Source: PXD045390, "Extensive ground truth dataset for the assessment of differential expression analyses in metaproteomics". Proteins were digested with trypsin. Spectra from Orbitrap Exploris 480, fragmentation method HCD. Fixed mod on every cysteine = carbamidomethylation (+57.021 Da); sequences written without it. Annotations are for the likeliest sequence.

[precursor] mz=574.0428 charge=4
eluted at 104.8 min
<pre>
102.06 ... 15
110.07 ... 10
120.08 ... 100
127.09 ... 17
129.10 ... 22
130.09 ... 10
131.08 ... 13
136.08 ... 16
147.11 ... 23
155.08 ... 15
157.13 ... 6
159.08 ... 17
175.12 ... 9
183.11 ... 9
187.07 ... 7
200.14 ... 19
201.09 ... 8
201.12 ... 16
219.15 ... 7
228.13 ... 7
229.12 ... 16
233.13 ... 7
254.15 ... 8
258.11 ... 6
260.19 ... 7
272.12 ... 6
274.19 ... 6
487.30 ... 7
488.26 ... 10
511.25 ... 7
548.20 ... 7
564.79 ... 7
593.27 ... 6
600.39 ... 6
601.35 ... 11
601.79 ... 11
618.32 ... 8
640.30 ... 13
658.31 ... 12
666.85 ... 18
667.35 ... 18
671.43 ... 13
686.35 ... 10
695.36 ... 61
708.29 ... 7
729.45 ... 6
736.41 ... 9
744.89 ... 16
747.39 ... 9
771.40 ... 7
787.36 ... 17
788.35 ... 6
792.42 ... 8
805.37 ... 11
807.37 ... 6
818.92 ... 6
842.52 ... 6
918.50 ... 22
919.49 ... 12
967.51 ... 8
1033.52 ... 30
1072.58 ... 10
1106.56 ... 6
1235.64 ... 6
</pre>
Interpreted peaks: y1 +K 147.11 | y4 +GFH 488.26 | y5 +L 601.35 | y5+++ 201.12 | y6 +K 729.45 | y7 +L 842.52 | y9 +DD 1072.58 | y10 +Y 1235.64 | y10++ 618.32 | y11++ +P 666.85 | y12++ +G 695.36 | y13++ +V 744.89 | b2 +GT 159.08 | b7 658.31 | b8 +F 805.37 | y1-H2O 129.10 | y1-NH3 130.09 | y12-H2O++ 686.35 | b3-H2O 254.15 | b6-H2O 511.25 | b7-H2O 640.30 | b8-H2O 787.36 | a2 131.08 | internal GP-CO 127.09 | internal GP 155.08 | internal DA 187.07 | internal AE 201.09 | internal ID 229.12 | internal DAA 258.11 | internal AAE 272.12 | imm E 102.06 | imm H 110.07 | imm F 120.08 | imm Y 136.08 | y11++ iso1 667.35
Top hit: GTIDAAEFVGPYDDLKLGFHK
Match confidence: 99%
Also possible: nothing close
Mods: none
Chemical formula: C106H157N25O32
Precursor mass error: -0.2 ppm
Matched intensity: 68%
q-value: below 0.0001
Observed mass: 2292.142 Da
Residues the ladder does not order: G1-T2, I3-E7, G18-H20